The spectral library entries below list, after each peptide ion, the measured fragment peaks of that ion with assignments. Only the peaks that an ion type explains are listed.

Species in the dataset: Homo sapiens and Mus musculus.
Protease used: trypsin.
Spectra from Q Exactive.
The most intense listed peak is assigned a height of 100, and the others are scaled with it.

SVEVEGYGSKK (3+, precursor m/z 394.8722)
84.0446 16 immonium E-H2O
84.0812 31 immonium K-NH3
102.0552 18 immonium E
129.1022 59 y(1)-H2O
130.0860 9 y(1)-NH3
136.0755 69 immonium Y
147.1127 13 y(1)
159.1126 100 a(2)
187.1072 14 b(2)
275.2070 4 y(2)
316.1499 5 b(3)
375.6921 11 y(7)-H2O(2+)
419.2627 16 y(4)
489.7458 11 y(9)-H2O(2+)
639.3452 21 y(6)
750.3781 8 y(7)-H2O
768.3843 16 y(7)
Estimated confidence: 99%

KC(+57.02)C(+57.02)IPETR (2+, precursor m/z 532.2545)
84.0810 100 immonium K-NH3
86.0968 17 immonium L/I
102.0549 9 immonium E
175.1182 30 y(1)
276.1653 22 y(2)
289.1311 11 b(2)
502.2599 23 y(4)
775.3730 40 y(6)
935.3987 41 y(7)
Estimated confidence: 99%